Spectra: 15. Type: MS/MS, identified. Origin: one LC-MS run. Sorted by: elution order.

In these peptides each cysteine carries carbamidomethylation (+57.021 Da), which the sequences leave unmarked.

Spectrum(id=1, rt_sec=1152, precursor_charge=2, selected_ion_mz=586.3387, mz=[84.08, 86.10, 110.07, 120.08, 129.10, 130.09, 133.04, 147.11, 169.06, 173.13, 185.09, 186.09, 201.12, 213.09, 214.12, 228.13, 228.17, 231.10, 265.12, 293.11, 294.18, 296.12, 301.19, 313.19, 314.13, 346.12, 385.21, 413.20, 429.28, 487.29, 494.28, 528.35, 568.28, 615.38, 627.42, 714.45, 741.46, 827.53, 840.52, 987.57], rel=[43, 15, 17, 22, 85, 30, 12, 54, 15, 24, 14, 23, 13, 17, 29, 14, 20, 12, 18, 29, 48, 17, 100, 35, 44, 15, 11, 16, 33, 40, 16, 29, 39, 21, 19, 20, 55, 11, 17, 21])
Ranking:
#1 ETTVNVVKPGK: 0.99
Formula: C51H90N14O17; Precursor error: +1.7 ppm; Precursor neutral mass: 1170.663 Da
Assigned peaks:
mz,ion
147.11,y_1+
301.19,y_3+
429.28,y_4+
528.35,y_5+
627.42,y_6+
741.46,y_7+
840.52,y_8+
231.10,b_2+
129.10,y_1-H2O+
130.09,y_1-NH3+
213.09,b_2-H2O+
314.13,b_3-H2O+
413.20,b_4-H2O+
313.19,internal-VNV
84.08,imm(K-NH3)

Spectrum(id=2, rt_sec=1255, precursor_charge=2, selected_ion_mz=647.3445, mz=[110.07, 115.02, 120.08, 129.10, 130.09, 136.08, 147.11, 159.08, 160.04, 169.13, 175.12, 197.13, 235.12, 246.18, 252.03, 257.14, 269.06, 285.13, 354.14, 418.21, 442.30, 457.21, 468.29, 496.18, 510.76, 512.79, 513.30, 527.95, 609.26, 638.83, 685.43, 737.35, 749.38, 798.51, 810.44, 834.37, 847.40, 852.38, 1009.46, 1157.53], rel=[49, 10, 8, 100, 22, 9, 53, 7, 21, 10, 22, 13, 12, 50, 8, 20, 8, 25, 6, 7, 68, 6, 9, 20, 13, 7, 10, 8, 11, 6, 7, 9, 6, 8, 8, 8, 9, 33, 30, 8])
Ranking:
#1 DAGDHIKDPVVK: 0.99
Formula: C56H92N16O19; Precursor error: +1.5 ppm; Precursor neutral mass: 1292.674 Da
Assigned peaks:
mz,ion
147.11,y_1+
246.18,y_2+
442.30,y_4+
685.43,y_6+
798.51,y_7+
468.29,y_8++
496.18,b_5+
609.26,b_6+
737.35,b_7+
852.38,b_8+
129.10,y_1-H2O+
130.09,y_1-NH3+
834.37,b_8-H2O+
159.08,a_2+
638.83,parent-NH3++
169.13,internal-PV-CO
197.13,internal-PV
110.07,imm(H)

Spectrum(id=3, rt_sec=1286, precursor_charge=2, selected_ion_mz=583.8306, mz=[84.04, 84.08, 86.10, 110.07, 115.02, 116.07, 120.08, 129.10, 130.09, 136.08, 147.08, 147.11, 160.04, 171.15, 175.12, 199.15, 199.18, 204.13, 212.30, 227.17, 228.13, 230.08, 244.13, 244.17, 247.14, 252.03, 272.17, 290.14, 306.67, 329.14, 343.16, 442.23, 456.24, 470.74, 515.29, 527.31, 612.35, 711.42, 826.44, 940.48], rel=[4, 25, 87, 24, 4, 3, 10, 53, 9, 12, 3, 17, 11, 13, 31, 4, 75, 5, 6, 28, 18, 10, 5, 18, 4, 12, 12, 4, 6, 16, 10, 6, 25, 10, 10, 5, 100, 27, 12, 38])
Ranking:
#1 LINDVPPKDR: 0.99
Formula: C51H87N15O16; Precursor error: +1.0 ppm; Precursor neutral mass: 1165.647 Da
Assigned peaks:
mz,ion
175.12,y_1+
290.14,y_2+
515.29,y_4+
612.35,y_5+
306.67,y_5++
711.42,y_6+
826.44,y_7+
940.48,y_8+
470.74,y_8++
227.17,b_2+
456.24,b_4+
199.18,a_2+
228.13,internal-IN
230.08,internal-ND
244.13,internal-KD
329.14,internal-NDV
343.16,internal-IND
442.23,internal-INDV
84.08,imm(K-NH3)
86.10,imm(L/I)

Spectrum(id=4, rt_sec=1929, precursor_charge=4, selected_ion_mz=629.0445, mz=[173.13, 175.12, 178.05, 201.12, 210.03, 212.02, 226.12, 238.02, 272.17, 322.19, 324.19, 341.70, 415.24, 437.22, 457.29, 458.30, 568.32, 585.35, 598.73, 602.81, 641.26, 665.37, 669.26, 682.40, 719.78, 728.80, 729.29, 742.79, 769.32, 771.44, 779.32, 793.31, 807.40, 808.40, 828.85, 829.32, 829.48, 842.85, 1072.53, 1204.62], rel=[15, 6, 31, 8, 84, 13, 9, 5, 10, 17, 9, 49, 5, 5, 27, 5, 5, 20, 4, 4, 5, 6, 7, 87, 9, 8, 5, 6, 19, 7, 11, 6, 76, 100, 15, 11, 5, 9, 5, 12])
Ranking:
#1 VTGCNTEHHCIGGGGFFPQGKPR: 0.90
Formula: C107H161N35O32S2; Precursor error: +0.0 ppm; Precursor neutral mass: 2512.149 Da
Assigned peaks:
mz,ion
175.12,y_1+
272.17,y_2+
457.29,y_4+
585.35,y_5+
682.40,y_6+
341.70,y_6++
415.24,y_7++
1204.62,y_12+
602.81,y_12++
201.12,b_2+
598.73,b_10++
769.32,b_15++
842.85,b_16++
568.32,y_5-NH3+
665.37,y_6-NH3+
173.13,a_2+

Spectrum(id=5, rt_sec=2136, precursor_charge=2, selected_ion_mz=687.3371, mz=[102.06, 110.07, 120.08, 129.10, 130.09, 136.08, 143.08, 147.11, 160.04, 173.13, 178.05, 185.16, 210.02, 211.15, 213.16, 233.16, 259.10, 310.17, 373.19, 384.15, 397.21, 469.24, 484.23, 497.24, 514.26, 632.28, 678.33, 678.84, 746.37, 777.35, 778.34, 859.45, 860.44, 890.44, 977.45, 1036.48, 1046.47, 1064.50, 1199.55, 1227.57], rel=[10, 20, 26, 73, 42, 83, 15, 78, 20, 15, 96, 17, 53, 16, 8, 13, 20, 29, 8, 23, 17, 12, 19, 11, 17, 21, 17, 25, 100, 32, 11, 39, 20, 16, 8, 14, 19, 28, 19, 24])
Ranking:
#1 SREQFELSSYK: 0.99
Formula: C60H92N16O21; Precursor error: -1.9 ppm; Precursor neutral mass: 1372.660 Da
Assigned peaks:
mz,ion
147.11,y_1+
310.17,y_2+
397.21,y_3+
484.23,y_4+
373.19,b_3+
777.35,b_6+
890.44,b_7+
977.45,b_8+
1064.50,b_9+
1227.57,b_10+
129.10,y_1-H2O+
130.09,y_1-NH3+
1046.47,b_9-H2O+
678.33,parent-H2O++
678.84,parent-NH3++
102.06,imm(E)
120.08,imm(F)
136.08,imm(Y)

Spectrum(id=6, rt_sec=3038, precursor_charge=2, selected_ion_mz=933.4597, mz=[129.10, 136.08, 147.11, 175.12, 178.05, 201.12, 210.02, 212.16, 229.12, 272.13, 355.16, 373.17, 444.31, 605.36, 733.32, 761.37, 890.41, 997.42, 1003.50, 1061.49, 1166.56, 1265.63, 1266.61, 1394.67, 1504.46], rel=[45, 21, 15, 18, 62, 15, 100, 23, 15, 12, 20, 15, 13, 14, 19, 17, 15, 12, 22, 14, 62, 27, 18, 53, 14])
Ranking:
#1 VGDTVEVYIENQEDKK: 0.99
Formula: C80H128N20O31; Precursor error: -0.3 ppm; Precursor neutral mass: 1864.905 Da
Assigned peaks:
mz,ion
147.11,y_1+
761.37,y_6+
890.41,y_7+
1003.50,y_8+
1166.56,y_9+
1265.63,y_10+
1394.67,y_11+
272.13,b_3+
373.17,b_4+
355.16,b_4-H2O+
129.10,a_2+
201.12,internal-TV
229.12,internal-VE
136.08,imm(Y)

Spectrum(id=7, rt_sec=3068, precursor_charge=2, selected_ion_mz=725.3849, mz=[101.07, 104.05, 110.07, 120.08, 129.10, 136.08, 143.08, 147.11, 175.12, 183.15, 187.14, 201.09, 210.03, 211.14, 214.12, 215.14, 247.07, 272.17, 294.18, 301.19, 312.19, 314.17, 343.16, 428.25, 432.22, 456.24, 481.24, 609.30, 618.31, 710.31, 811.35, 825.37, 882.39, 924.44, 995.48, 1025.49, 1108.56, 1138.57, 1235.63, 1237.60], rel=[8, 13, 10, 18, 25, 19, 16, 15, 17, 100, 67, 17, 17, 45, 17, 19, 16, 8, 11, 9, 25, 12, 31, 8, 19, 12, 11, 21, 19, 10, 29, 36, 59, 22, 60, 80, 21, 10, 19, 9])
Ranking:
#1 TLPITVTDQYGNK: 0.99
Formula: C64H104N16O22; Precursor error: +2.9 ppm; Precursor neutral mass: 1448.755 Da
Assigned peaks:
mz,ion
147.11,y_1+
481.24,y_4+
609.30,y_5+
825.37,y_7+
924.44,y_8+
1025.49,y_9+
1138.57,y_10+
1235.63,y_11+
618.31,y_11++
215.14,b_2+
312.19,b_3+
129.10,y_1-H2O+
294.18,b_3-H2O+
187.14,a_2+
101.07,imm(Q)
136.08,imm(Y)

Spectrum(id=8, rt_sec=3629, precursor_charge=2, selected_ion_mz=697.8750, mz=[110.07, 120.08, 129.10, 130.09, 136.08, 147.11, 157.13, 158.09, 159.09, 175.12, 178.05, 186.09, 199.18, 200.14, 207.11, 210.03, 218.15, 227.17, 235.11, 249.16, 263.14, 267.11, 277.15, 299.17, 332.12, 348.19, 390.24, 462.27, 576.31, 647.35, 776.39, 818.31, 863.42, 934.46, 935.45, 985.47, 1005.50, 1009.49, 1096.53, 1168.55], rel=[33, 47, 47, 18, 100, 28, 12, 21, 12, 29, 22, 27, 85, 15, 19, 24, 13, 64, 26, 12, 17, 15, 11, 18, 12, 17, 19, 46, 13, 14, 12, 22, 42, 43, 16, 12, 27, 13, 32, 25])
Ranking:
#1 ILYAASEANPFAK: 0.90
Formula: C65H99N15O19; Precursor error: +8.1 ppm; Precursor neutral mass: 1393.735 Da
Assigned peaks:
mz,ion
147.11,y_1+
218.15,y_2+
462.27,y_4+
576.31,y_5+
647.35,y_6+
776.39,y_7+
863.42,y_8+
934.46,y_9+
1005.50,y_10+
1168.55,y_11+
227.17,b_2+
390.24,b_3+
129.10,y_1-H2O+
130.09,y_1-NH3+
200.14,y_2-H2O+
348.19,y_3-NH3+
199.18,a_2+
158.09,internal-AN-CO
186.09,internal-AN
207.11,internal-YA-CO
235.11,internal-YA
249.16,internal-LY-CO
277.15,internal-LY
120.08,imm(F)
136.08,imm(Y)

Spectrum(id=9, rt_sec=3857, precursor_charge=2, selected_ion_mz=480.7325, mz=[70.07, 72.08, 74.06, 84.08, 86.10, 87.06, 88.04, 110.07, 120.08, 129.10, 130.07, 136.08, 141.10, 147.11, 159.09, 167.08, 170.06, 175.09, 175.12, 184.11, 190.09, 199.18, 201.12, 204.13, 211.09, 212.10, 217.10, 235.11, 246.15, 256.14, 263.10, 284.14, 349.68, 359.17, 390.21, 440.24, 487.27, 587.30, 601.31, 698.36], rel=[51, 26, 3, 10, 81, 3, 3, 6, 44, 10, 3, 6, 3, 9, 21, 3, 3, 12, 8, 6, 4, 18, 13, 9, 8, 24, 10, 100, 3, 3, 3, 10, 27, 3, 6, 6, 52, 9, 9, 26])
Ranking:
#1 DFPNPWGK: 0.99
Formula: C46H61N11O12; Precursor error: +0.3 ppm; Precursor neutral mass: 959.450 Da
Assigned peaks:
mz,ion
147.11,y_1+
204.13,y_2+
390.21,y_3+
487.27,y_4+
601.31,y_5+
698.36,y_6+
349.68,y_6++
263.10,b_2+
129.10,y_1-H2O+
88.04,a_1+
235.11,a_2+
184.11,internal-PN-CO
212.10,internal-PN
359.17,internal-FPN
70.07,imm(P)
84.08,imm(K-NH3)
87.06,imm(N)
120.08,imm(F)
159.09,imm(W)

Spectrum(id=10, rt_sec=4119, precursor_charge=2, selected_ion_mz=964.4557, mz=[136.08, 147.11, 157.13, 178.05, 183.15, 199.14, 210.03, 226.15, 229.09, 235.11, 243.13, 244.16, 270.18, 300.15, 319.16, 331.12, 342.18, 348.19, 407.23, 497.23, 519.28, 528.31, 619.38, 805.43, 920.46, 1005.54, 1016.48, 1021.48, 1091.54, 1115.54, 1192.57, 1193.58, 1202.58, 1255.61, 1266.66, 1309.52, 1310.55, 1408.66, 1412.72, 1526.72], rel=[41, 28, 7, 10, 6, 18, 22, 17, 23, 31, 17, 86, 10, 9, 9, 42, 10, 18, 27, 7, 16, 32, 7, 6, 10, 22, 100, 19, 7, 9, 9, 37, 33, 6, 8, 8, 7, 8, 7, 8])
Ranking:
#1 TNDMAEAFKDADIVYPK: 0.90
Formula: C85H130N20O29S; Precursor error: -3.4 ppm; Precursor neutral mass: 1926.897 Da
Assigned peaks:
mz,ion
147.11,y_1+
244.16,y_2+
407.23,y_3+
619.38,y_5+
920.46,y_8+
1266.66,y_11+
331.12,b_3+
1309.52,b_12+
226.15,y_2-H2O+
300.15,internal-ADI
136.08,imm(Y)

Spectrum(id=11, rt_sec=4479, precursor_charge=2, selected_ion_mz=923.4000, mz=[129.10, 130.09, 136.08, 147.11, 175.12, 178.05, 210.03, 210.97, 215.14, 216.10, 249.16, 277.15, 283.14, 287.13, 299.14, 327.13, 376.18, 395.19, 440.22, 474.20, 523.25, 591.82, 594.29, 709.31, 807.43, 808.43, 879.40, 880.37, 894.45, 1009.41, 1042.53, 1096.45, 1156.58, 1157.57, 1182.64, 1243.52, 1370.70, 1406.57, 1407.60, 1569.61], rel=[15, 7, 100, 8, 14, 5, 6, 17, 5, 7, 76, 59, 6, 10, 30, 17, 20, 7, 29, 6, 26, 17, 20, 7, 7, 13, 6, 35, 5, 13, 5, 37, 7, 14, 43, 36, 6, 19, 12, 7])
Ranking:
#1 YLYYFSEGNDAFGGDK: 0.99
Formula: C86H112N18O28; Precursor error: -2.1 ppm; Precursor neutral mass: 1844.785 Da
Assigned peaks:
mz,ion
147.11,y_1+
376.18,y_4+
523.25,y_5+
594.29,y_6+
709.31,y_7+
880.37,y_9+
1009.41,y_10+
1096.45,y_11+
1243.52,y_12+
1406.57,y_13+
277.15,b_2+
440.22,b_3+
129.10,y_1-H2O+
130.09,y_1-NH3+
249.16,a_2+
299.14,internal-YY-CO
327.13,internal-YY
474.20,internal-YYF
136.08,imm(Y)

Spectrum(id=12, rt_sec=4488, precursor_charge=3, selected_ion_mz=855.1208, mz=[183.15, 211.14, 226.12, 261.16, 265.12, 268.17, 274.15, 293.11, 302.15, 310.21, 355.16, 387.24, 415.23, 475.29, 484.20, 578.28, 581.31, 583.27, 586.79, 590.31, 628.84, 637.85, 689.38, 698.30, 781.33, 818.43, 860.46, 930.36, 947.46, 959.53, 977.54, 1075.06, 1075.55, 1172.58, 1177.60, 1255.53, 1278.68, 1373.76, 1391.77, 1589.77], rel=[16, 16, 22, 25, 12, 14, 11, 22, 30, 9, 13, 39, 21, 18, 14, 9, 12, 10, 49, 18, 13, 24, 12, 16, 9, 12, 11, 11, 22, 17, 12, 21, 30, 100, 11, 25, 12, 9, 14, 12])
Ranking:
#1 LPGFPIVLHGSSSVPQEEVDTINK: 0.90
Formula: C115H183N29O37; Precursor error: +3.0 ppm; Precursor neutral mass: 2562.341 Da
Assigned peaks:
mz,ion
261.16,y_2+
475.29,y_4+
590.31,y_5+
689.38,y_6+
818.43,y_7+
947.46,y_8+
1172.58,y_10+
586.79,y_10++
1589.77,y_15+
1075.06,y_20++
211.14,b_2+
268.17,b_3+
415.23,b_4+
1391.77,b_14+
578.28,y_10-NH3++
637.85,b_13-H2O++
1373.76,b_14-H2O+
183.15,a_2+
387.24,a_4+
226.12,internal-PQ
302.15,internal-PGF
310.21,internal-PIV
355.16,internal-PQE
484.20,internal-PQEE
583.27,internal-PQEEV
698.30,internal-PQEEVD

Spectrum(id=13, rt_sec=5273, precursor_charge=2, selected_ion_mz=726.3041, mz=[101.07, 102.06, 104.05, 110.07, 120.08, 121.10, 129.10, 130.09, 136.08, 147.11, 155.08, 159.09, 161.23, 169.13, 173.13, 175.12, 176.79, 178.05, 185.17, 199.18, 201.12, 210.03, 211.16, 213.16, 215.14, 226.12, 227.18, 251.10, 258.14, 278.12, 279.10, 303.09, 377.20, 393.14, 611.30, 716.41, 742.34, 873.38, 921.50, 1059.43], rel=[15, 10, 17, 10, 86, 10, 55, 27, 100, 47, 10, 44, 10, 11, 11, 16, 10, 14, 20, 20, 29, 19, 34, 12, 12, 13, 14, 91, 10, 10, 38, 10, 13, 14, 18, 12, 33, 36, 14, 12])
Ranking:
#1 DYNWMMSFTEK: 0.99
Formula: C65H90N14O20S2; Precursor error: +2.7 ppm; Precursor neutral mass: 1450.594 Da
Assigned peaks:
mz,ion
147.11,y_1+
377.20,y_3+
611.30,y_5+
742.34,y_6+
873.38,y_7+
279.10,b_2+
393.14,b_3+
129.10,y_1-H2O+
130.09,y_1-NH3+
258.14,y_2-H2O+
251.10,a_2+
102.06,imm(E)
104.05,imm(M)
120.08,imm(F)
136.08,imm(Y)
159.09,imm(W)

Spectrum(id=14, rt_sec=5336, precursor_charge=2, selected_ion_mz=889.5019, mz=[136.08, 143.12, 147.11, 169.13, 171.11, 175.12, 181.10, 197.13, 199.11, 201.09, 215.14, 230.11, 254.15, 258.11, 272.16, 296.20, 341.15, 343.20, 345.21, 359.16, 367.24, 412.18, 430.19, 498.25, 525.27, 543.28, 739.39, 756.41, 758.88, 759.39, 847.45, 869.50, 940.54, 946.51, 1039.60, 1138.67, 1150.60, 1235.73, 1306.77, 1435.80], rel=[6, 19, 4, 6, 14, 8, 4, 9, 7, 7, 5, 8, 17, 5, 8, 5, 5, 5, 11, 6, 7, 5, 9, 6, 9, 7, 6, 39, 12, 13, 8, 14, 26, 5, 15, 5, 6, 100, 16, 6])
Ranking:
#1 LTGAEAPVVALPAWLNR: 0.99
Formula: C82H132N22O22; Precursor error: +0.3 ppm; Precursor neutral mass: 1776.989 Da
Assigned peaks:
mz,ion
175.12,y_1+
756.41,y_6+
869.50,y_7+
940.54,y_8+
1039.60,y_9+
1138.67,y_10+
1235.73,y_11+
1306.77,y_12+
1435.80,y_13+
215.14,b_2+
272.16,b_3+
343.20,b_4+
543.28,b_6+
739.39,b_8+
197.13,b_2-H2O+
254.15,b_3-H2O+
525.27,b_6-H2O+
143.12,internal-VA-CO
171.11,internal-VA
201.09,internal-AE
230.11,internal-TGA
258.11,internal-GAE
296.20,internal-PVV
359.16,internal-TGAE
367.24,internal-APVV

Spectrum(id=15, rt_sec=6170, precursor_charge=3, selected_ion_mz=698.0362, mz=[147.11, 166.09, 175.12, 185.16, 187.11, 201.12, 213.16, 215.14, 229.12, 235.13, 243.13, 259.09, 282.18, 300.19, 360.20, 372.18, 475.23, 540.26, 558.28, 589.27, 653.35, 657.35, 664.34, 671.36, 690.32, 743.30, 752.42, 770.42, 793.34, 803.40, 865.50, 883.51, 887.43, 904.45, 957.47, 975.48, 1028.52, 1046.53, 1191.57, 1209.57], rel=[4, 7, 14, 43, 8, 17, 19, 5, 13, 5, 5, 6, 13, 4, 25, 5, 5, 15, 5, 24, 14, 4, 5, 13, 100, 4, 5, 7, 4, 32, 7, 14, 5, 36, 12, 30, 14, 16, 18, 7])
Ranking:
#1 VLSVEELLYAATLTNDNAR: 0.99
Formula: C91H150N24O32; Precursor error: +0.9 ppm; Precursor neutral mass: 2091.087 Da
Assigned peaks:
mz,ion
175.12,y_1+
360.20,y_3+
475.23,y_4+
589.27,y_5+
690.32,y_6+
803.40,y_7+
904.45,y_8+
975.48,y_9+
1046.53,y_10+
1209.57,y_11+
213.16,b_2+
300.19,b_3+
657.35,b_6+
770.42,b_7+
883.51,b_8+
887.43,y_8-NH3+
957.47,y_9-H2O+
1028.52,y_10-H2O+
1191.57,y_11-H2O+
282.18,b_3-H2O+
752.42,b_7-H2O+
865.50,b_8-H2O+
185.16,a_2+
187.11,internal-SV
201.12,internal-LS
215.14,internal-TL
229.12,internal-VE
243.13,internal-EL
259.09,internal-EE
372.18,internal-EEL

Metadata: The enzyme used for digestion was trypsin. The mass spectrometer was Q Exactive HF.